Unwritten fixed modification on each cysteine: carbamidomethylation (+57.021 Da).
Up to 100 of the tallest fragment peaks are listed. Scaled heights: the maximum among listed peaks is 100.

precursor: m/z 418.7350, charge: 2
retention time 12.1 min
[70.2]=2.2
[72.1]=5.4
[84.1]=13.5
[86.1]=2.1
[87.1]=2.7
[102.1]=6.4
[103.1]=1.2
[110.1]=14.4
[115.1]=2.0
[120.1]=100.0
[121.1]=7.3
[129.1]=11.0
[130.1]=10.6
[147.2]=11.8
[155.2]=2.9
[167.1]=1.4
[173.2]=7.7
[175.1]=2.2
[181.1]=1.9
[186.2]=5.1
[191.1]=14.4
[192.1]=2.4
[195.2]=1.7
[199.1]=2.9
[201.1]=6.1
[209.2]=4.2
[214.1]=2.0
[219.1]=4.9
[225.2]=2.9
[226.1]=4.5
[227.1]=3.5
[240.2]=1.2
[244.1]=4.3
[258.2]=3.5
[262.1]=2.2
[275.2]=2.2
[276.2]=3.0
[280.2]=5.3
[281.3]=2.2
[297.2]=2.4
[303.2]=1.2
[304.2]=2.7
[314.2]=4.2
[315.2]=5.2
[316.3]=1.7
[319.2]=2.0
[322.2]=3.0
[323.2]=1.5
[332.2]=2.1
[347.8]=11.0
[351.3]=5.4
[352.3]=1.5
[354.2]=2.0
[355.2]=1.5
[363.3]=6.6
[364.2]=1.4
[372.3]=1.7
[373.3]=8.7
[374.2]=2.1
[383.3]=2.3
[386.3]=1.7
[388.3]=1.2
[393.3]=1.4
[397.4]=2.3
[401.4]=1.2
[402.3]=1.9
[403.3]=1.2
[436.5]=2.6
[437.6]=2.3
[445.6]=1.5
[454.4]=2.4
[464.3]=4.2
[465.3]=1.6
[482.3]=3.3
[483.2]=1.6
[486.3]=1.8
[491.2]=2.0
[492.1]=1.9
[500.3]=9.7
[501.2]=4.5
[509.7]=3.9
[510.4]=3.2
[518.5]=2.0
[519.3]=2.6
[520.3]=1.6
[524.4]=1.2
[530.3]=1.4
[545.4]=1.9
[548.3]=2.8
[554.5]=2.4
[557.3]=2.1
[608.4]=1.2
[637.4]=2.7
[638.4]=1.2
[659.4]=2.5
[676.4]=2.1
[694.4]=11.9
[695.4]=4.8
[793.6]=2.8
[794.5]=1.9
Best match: AAHALPEK
Est. probability: 0.99
Monoisotopic mass: 835.4552 Da
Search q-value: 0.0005
From protein: holo-[acyl-carrier-protein] synthase (TGME49_214440, S8ET05)
Position in protein: 115-122
Measured neutral mass: 835.455 Da
Order not shown by the fragments: none
Ion assignments: 110.1 immonium H | 694.4 y6 | 147.2 y1 | 129.1 y1-H2O | 347.8 y6 2+ | 373.3 y3 | 351.3 b4 | 280.2 b3 | 695.4 y6 iso1 | 464.3 b5 | 276.2 y2 | 70.2 immonium P | 262.1 b3-H2O | 86.1 immonium L/I | 557.3 y5 | 374.2 y3 iso1 | 115.1 a2 | 465.3 b5 iso1 | 352.3 b4 iso1

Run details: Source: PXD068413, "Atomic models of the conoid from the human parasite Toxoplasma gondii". The sample is from Toxoplasma gondii. Digested with trypsin. Mass spectrometer: Orbitrap Eclipse. Low-resolution MS/MS; allow 0.5 m/z on fragment masses.